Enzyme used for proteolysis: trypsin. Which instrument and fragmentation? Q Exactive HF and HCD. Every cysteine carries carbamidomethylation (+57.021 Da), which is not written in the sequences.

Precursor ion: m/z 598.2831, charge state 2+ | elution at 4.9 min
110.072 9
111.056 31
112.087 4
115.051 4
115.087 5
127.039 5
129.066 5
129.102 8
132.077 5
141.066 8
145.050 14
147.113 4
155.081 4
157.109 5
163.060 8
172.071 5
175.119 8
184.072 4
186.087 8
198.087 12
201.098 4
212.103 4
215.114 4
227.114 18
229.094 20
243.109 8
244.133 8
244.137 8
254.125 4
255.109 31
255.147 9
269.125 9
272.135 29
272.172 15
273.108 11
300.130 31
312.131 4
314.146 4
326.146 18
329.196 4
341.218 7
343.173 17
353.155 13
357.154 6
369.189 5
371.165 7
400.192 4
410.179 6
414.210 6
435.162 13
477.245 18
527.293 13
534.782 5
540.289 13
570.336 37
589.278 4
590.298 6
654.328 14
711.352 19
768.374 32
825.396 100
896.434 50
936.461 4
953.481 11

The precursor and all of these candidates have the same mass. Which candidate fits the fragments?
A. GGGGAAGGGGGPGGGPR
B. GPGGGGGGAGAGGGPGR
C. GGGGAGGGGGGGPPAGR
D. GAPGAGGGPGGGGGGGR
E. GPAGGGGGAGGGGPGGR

A = GGGGAAGGGGGPGGGPR. The matched b and y ions number 14 for A, 6 for B, 7 for C, 2 for D and 4 for E.

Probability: 0.99
Assigned peaks: y11 825.40 | y12 896.43 | y10 768.37 | b5 300.13 | a5 272.14 | b4 229.09 | y9 711.35 | a6 343.17 | y2 272.17 | y8 654.33 | b6-18 353.16 | y6 540.29 | GGGP internal 269.13 | y2-17 255.15 | y1 175.12 | GGA internal 186.09 | GGGA internal 243.11 | b6 371.17 | b7-18 410.18 | y1-18 157.11 | y4-17 369.19 | GA internal 129.07 | b3 172.07 | precursor-18(2+) 589.28 | GGP internal 212.10 | GP internal 155.08 | b2 115.05 | R-17 immonium 112.09 | a4 201.10 | y3 329.20